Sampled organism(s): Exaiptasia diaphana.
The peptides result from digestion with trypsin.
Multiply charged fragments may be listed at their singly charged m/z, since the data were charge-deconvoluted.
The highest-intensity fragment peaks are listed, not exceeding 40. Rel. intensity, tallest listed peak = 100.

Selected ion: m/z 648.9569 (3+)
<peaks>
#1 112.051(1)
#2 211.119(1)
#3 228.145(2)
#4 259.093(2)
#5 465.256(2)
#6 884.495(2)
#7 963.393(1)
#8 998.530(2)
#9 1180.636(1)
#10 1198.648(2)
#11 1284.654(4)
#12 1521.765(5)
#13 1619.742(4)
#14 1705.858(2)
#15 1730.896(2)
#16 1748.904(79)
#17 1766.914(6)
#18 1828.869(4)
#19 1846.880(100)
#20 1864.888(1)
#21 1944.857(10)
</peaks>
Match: ARPGT[+79.9663]AEAEIEEIRS[+79.9663]R [60%]; other [40%]
Fragment assignments: 211.119 [b2-NH3]; 228.145 [b2]; 465.256 [b5-H3PO4]; 884.495 [y7-H3PO4]; 963.393 [b9]; 1284.654 [y11-H3PO4]; 1619.742 [y14-H3PO4]; 1944.857 [p]